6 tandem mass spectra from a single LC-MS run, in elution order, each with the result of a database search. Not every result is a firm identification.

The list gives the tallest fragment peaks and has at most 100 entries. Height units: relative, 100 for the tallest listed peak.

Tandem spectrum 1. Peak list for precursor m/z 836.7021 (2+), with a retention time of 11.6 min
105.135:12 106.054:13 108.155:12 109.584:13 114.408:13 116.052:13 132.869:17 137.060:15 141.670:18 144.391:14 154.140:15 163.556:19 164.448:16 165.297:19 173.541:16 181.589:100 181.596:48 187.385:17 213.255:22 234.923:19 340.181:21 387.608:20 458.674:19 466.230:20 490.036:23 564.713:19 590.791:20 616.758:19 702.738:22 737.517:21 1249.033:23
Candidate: none found

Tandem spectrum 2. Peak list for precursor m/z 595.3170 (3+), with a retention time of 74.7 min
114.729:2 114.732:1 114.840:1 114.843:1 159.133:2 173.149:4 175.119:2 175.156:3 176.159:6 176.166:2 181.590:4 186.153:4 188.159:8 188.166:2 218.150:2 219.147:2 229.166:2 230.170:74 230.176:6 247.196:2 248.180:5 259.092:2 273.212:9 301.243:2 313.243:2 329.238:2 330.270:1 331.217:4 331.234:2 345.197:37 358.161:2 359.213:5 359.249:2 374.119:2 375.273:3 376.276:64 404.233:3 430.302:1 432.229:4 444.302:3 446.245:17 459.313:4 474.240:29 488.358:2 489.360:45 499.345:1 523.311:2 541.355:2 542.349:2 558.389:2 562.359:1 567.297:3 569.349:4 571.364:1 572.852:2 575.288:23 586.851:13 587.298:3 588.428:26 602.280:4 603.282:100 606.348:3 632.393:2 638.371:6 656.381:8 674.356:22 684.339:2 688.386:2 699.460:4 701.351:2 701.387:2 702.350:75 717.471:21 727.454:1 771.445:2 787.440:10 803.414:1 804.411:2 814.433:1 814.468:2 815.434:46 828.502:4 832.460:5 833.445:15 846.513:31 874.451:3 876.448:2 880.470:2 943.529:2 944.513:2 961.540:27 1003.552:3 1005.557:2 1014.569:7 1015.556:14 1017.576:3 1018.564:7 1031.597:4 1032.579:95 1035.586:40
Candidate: unknown

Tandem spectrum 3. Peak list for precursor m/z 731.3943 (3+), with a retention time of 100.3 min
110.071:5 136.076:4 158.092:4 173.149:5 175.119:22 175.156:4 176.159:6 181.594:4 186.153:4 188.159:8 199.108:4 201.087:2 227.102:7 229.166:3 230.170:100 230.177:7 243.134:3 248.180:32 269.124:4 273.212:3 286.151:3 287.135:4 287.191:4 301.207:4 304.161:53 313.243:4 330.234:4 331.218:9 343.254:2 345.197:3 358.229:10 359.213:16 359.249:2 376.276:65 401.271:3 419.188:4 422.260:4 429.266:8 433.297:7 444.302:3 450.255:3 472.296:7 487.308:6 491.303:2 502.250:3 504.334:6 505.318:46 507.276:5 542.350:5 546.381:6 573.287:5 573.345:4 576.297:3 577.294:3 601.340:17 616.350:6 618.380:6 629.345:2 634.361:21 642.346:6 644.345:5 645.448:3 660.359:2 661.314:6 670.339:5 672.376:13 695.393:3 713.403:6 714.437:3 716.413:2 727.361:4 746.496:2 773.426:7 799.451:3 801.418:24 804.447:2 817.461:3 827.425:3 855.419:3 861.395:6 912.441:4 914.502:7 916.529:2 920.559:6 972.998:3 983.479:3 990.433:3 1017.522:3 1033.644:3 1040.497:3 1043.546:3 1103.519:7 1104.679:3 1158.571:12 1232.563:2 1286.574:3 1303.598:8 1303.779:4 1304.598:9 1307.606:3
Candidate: unidentified
Several fragments fit a peptide of similar m/z: (tmt)-ELEAELEDER/2 at m/z 731.37, with 175.119 y1+, 304.161 y2+, 419.188 y3+, 472.296 b2+, 601.340 b3+, 661.314 y5+, 672.376 b4+, 801.418 b5+, 861.395 y7+, 914.502 b6+, 990.433 y8+, 1043.546 b7+, 1103.519 y9+, 1158.571 b8+

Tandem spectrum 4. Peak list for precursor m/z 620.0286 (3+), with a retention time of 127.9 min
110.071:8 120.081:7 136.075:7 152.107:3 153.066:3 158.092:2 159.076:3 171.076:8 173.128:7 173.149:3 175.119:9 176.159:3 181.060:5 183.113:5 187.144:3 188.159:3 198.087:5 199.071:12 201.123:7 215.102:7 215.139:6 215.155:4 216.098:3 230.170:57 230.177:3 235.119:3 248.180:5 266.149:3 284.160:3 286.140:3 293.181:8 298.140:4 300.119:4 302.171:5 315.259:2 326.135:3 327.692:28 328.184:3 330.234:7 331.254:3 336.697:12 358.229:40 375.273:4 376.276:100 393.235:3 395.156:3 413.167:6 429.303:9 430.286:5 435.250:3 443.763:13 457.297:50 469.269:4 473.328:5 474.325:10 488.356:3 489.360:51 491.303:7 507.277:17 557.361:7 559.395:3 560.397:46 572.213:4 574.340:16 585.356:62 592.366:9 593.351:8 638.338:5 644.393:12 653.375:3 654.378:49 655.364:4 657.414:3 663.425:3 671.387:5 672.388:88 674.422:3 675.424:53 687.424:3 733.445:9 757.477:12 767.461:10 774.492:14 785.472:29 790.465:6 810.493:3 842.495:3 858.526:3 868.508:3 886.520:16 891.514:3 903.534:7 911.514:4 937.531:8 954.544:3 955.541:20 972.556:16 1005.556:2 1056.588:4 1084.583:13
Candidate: unassigned

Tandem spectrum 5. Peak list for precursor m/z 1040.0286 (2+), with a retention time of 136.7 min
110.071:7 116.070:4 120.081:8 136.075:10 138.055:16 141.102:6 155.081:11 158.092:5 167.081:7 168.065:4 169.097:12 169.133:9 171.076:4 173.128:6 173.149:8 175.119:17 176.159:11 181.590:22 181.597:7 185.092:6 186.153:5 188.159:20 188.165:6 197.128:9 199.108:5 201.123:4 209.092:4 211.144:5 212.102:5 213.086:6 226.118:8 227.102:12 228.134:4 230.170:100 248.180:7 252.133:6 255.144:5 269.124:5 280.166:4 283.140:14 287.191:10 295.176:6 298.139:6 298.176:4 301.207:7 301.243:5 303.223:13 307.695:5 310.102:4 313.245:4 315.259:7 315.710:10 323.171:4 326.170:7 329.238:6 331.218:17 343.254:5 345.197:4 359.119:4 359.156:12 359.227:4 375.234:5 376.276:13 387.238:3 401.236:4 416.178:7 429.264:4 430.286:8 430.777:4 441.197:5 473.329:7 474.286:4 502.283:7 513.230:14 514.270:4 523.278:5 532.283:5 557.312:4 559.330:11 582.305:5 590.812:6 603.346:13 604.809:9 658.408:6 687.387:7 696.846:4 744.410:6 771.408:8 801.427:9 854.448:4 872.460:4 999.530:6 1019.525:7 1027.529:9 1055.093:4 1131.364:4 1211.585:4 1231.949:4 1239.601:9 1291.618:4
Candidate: (tmt)-TVEQGGPEPDLTLPGPAGD
How sure: high
Peaks accounted for: 359.156 y4+, 416.178 y5+, 513.230 y6+, 331.218 b1+, 430.286 b2+, 559.330 b3+, 687.387 b4+, 744.410 b5+, 801.427 b6+, 1027.529 b8+, 1239.601 b10+, 303.223 a1+, 999.530 a8+, 230.170 cleaved tag

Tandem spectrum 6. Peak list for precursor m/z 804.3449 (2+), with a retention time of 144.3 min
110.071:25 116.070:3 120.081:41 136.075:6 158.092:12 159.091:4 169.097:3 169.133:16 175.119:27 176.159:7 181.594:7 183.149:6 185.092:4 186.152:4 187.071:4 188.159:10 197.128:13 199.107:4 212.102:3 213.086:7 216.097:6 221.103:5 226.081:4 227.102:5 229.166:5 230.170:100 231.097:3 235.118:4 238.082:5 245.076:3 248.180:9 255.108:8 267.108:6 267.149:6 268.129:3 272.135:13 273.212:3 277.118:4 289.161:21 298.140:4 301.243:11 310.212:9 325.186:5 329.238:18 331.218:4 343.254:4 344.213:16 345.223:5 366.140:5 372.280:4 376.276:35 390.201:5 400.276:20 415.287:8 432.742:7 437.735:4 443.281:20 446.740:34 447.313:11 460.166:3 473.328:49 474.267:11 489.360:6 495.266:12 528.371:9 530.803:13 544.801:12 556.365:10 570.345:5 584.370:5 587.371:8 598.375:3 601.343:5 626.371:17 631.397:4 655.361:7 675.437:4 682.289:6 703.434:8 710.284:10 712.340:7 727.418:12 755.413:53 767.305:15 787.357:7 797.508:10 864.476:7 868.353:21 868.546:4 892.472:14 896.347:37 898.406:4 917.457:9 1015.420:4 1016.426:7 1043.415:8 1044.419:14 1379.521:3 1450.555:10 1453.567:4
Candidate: no reliable match
Several fragments fit a peptide of similar m/z: (tmt)-VAPEEHPVLLTEAPLNPK(tmt)/3 at m/z 804.80, with 376.276 y1+, 400.276 b2+, 473.328 y2+, 587.371 y3+, 626.371 b4+, 755.413 b5+, 797.508 y5+, 868.546 y6+, 892.472 b6+

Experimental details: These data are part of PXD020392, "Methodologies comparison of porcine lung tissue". Species: Sus scrofa domesticus. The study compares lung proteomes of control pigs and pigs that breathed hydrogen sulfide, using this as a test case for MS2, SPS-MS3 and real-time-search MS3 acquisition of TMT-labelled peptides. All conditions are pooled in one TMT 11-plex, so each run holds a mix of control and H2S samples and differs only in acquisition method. Recorded for this sample: material: lung tissue; tmt mix: control and hydrogen sulfide inhalation lung samples; fraction: fraction 4. Enzymatic digestion was performed using trypsin. MS2 spectra: HCD, acquired on Orbitrap Fusion Lumos.